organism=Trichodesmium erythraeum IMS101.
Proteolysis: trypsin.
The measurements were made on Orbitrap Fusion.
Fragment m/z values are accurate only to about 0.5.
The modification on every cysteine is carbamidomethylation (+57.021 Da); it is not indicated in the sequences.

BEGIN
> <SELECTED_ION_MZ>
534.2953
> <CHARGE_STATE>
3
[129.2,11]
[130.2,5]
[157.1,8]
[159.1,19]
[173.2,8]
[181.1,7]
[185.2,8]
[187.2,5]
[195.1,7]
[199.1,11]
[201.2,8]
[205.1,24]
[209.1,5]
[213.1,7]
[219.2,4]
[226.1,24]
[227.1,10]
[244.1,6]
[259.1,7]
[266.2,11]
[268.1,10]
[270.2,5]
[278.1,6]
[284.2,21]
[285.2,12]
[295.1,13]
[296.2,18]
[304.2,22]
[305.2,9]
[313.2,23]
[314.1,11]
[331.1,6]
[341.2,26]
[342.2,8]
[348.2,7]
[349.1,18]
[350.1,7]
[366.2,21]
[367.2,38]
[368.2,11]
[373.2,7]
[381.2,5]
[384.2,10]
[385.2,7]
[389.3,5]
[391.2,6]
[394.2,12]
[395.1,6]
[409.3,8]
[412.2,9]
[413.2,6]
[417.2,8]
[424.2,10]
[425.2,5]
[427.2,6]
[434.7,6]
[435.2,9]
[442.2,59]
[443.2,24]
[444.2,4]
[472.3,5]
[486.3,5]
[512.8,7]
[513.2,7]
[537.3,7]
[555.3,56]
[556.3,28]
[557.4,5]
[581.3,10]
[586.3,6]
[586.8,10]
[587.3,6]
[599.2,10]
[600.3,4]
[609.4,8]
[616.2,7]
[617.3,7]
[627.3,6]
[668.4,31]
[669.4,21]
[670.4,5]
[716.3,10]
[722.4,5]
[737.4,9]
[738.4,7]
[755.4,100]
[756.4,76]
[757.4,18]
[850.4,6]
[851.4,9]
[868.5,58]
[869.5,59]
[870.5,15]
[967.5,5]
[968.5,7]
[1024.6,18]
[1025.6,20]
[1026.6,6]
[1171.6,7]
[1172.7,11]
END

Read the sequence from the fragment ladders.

A precursor at m/z 534.2953 with charge 3+ means a neutral mass of 1599.864 Da.

y-ion series, C-terminus onward, starting at 19.018 (water plus a proton):
y2 284.2: +265.2 = a gap, perhaps H + K/Q
y3 341.2: +57.0 = G
y4 442.2: +101.0 = T
y5 555.3: +113.1 = L/I
y6 668.4: +113.1 = L/I
y7 755.4: +87.0 = S
y8 868.5: +113.1 = L/I
y9 967.5: +99.0 = V
y10 1024.6: +57.1 = G
y11 1171.6: +147.0 = F
Gap from the last y ion to MH+: 429.3 = an unresolved gap

b ladder as read from the N-terminus, with a proton (1.007) as the base:
b2 244.1: +243.1 = a gap, perhaps D + K/Q, or E + N, or G + W, or R + S
b3 331.1: +87.0 = S

Across the two ladders, b 331.1 to the complement of y 1171.6: 99.2 = V

Sequence with mass gaps: {243.1}SVFGVLSLLTG{265.2}. L = Leu or Ile.

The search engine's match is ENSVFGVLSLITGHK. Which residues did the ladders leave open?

- EN: calculated 243.086, observed 243.1
- HK: calculated 265.154, observed 265.2
The whole peptide comes to 1599.862 Da, against 1599.864 measured.

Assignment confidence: 99%
Peak identities:
- y7+, 755.4
- y4+, 442.2
- y8+, 868.5
- y5+, 555.3
- b7++, 367.2
- y6+, 668.4
- y5+ iso1, 556.3
- y3+, 341.2
- b2-H2O+, 226.1
- y4+ iso1, 443.2
- b3-H2O+, 313.2
- y2+, 284.2
- y10+, 1024.6
- y2-H2O+, 266.2
- y1-H2O+, 129.2
- b7-NH3+, 716.3
- y4-H2O+ or b8++, 424.2
- y11++, 586.8
- b4-H2O+, 412.2
- y7-H2O+, 737.4
- y8++, 435.2
- y8-NH3+, 851.4
- y11+, 1171.6
- b6-H2O+, 616.2
- y5-H2O+, 537.3
- y10++, 512.8
- b3+, 331.1
- b2+, 244.1
- y9+, 967.5